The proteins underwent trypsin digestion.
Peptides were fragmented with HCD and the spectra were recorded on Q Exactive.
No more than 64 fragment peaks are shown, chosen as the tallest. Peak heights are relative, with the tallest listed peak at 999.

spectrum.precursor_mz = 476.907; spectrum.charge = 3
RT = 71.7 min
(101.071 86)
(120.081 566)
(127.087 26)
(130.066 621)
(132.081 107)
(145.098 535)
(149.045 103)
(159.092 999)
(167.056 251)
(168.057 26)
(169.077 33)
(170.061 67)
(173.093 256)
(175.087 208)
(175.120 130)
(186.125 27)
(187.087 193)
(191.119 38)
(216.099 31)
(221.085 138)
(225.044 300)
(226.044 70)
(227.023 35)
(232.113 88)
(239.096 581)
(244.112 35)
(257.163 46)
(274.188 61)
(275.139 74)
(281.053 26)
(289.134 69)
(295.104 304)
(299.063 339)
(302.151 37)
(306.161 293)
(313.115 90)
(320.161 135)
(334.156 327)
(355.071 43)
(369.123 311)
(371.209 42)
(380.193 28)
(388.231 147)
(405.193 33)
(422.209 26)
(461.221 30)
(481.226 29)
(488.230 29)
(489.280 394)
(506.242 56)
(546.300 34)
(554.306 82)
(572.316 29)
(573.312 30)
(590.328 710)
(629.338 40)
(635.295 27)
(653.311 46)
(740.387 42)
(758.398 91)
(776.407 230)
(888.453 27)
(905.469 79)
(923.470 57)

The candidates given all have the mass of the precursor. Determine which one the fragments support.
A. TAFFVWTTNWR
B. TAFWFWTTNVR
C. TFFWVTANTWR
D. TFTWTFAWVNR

Result: B, TAFWFWTTNVR. The counts of b and y ions that match are 3 for A, 11 for B, 1 for C and 2 for D.

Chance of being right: 0.99
Peaks accounted for: 159.092: imm(W), 590.328: y(5), 120.081: imm(F), 145.098: a(2), 489.280: y(4), 334.156: internal FW, 306.161: internal FW-CO, 173.093: b(2), 776.407: y(6), 388.231: y(3), 320.161: b(3), 175.120: y(1), 758.398: y(6)-H2O, 905.469: y(7)-H2O, 274.188: y(2), 923.470: y(7), 506.242: b(4), 653.311: b(5), 257.163: y(2)-NH3, 371.209: y(3)-NH3, 302.151: b(3)-H2O, 405.193: internal AFW, 216.099: internal TN, 488.230: b(4)-H2O, 481.226: internal FWF, 572.316: y(5)-H2O, 380.193: y(6)-NH3^2+, 635.295: b(5)-H2O